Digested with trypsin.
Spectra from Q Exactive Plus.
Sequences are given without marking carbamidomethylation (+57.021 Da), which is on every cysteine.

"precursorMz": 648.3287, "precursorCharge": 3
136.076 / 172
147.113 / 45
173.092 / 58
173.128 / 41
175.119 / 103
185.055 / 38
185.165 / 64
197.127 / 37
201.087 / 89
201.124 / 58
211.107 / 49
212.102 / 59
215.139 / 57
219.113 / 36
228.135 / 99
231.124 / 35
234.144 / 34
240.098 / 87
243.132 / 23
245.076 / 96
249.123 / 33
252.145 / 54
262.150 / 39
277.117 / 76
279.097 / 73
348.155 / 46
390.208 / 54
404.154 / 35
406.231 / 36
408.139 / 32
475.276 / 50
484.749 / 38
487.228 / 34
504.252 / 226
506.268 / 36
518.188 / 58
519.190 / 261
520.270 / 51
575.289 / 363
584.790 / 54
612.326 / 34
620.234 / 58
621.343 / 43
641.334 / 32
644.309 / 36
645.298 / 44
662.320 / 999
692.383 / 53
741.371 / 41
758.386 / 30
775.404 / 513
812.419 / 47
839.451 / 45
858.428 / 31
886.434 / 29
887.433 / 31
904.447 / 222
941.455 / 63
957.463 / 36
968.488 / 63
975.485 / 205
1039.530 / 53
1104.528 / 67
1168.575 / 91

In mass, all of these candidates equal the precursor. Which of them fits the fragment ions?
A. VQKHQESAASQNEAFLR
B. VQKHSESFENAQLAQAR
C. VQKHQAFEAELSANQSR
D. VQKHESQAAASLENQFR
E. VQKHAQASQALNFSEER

C, which is VQKHQAFEAELSANQSR. The matched b and y ions number 4 for A, 3 for B, 22 for C, 3 for D and 4 for E.

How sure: 99%
Explained peaks:
| m/z | ion |
|---|---|
| 175.119 | y1+ |
| 262.150 | y2+ |
| 390.208 | y3+ |
| 504.252 | y4+ |
| 575.289 | y5+ |
| 662.320 | y6+ |
| 775.404 | y7+ |
| 904.447 | y8+ |
| 975.485 | y9+ |
| 1104.528 | y10+ |
| 858.428 | y15++ |
| 228.135 | b2+ |
| 621.343 | b5+ |
| 692.383 | b6+ |
| 839.451 | b7+ |
| 968.488 | b8+ |
| 484.749 | b8++ |
| 1039.530 | b9+ |
| 520.270 | b9++ |
| 1168.575 | b10+ |
| 584.790 | b10++ |
| 641.334 | b11++ |
| 487.228 | y4-NH3+ |
| 644.309 | y6-H2O+ |
| 645.298 | y6-NH3+ |
| 886.434 | y8-H2O+ |
| 211.107 | b2-NH3+ |
| 475.276 | b4-H2O+ |
| 173.092 | int EA-CO |
| 173.128 | int LS-CO |
| 201.087 | int EA |
| 201.124 | int LS |
| 215.139 | int EL-CO |
| 219.113 | int AF |
| 243.132 | int EL |
| 249.123 | int FE-CO |
| 277.117 | int FE |
| 348.155 | int AFE |
| 887.433 | y8-H2O+ M+1 |